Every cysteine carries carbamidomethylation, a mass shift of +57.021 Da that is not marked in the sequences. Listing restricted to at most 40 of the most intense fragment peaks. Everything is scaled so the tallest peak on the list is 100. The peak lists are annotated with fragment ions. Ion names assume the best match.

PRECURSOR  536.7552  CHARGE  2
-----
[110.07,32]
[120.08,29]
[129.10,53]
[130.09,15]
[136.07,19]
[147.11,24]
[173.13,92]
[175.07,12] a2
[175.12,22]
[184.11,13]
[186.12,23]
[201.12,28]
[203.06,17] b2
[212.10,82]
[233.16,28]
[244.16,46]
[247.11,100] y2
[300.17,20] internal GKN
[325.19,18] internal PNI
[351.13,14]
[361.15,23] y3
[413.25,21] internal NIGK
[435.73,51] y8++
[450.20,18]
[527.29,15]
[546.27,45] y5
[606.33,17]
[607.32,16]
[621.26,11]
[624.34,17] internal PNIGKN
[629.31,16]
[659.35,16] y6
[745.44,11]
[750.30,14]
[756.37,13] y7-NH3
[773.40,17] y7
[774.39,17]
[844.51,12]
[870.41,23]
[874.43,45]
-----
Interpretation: SDPNIGKNPM, 0.99
Molecular formula: C44H73N13O16S
Calculated monoisotopic mass: 1071.5019 Da
Matched intensity: 34%
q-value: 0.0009
Protein match: Periplasmic chaperone PpiD (Fjoh_1415, A5FK18)
Species: Flavobacterium johnsoniae
Specificity: one end was not made by the enzyme
Residues whose order the peaks leave open: S1-D2, G6-K7, P9-M10

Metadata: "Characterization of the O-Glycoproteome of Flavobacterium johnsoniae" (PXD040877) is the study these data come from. Source organism: Flavobacterium johnsoniae UW101. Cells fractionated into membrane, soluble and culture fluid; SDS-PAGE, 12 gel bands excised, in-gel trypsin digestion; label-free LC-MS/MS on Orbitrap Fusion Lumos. The protease used was trypsin. Analysis was carried out on Orbitrap Fusion Lumos.